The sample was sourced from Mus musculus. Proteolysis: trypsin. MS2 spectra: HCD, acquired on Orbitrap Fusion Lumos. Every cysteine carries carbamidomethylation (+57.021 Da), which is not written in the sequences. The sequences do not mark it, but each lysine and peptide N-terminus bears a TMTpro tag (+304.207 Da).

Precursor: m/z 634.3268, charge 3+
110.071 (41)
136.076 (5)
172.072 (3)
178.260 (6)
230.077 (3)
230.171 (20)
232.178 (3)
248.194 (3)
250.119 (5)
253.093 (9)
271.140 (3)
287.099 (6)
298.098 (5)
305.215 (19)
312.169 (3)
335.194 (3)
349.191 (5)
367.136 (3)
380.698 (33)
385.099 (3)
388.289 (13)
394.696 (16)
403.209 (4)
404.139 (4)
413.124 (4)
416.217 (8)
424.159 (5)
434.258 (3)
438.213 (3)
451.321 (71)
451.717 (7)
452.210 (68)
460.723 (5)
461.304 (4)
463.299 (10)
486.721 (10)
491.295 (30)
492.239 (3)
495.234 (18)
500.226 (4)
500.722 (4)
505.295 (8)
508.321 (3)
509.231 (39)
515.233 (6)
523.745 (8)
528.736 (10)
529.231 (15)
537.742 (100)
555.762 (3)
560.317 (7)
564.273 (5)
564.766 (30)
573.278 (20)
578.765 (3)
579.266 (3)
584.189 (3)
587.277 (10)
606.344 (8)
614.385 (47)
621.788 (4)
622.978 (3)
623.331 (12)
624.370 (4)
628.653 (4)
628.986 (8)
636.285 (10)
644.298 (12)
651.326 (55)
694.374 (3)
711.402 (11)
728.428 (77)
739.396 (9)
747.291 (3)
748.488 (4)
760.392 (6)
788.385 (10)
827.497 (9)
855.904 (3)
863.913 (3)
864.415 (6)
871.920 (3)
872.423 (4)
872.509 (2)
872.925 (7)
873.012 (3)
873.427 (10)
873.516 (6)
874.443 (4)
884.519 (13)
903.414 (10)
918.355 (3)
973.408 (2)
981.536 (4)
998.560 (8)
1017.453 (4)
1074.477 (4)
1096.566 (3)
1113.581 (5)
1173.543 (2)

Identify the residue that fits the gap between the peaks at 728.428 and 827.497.
The spacing comes out at 99.069. That corresponds to valine (V), residue mass 99.068.

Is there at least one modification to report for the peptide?
No modifications to list.

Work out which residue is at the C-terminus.
That is lysine (K).

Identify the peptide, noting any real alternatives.
WCHDNGVNYK - very high, 99%

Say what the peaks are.
110.071 imm. H, 136.076 imm. Y, 172.072 int NG, 230.077 int DN, 253.093 int HD, 271.140 int NGV, 287.099 int DNG, 298.098 int CH, 305.215 tag ion, 367.136 int HDN, 394.696 b3 2+, 413.124 int CHD, 424.159 int HDNG, 451.321 y1, 452.210 b4 2+, 463.299 a1, 491.295 b1, 500.226 b5-H2O 2+, 500.722 b5-NH3 2+, 509.231 b5 2+, 528.736 b6-H2O 2+, 529.231 b6-NH3 2+, 537.742 b6 2+, 578.765 b7-NH3 2+, 579.266 b7-NH3 2+ M+1, 587.277 b7 2+, 614.385 y2, 623.331 a2, 628.653 prec-NH3 3+, 628.986 prec-NH3 3+ M+1, 644.298 b8 2+, 651.326 b2, 711.402 y3-NH3, 728.428 y3, 760.392 a3, 788.385 b3, 827.497 y4, 884.519 y5, 903.414 b4, 981.536 y6-NH3, 998.560 y6, 1017.453 b5, 1074.477 b6, 1096.566 y7-NH3, 1113.581 y7, 1173.543 b7

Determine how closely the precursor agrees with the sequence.
From the calculated m/z, 634.3255, an error of +2.0 ppm follows.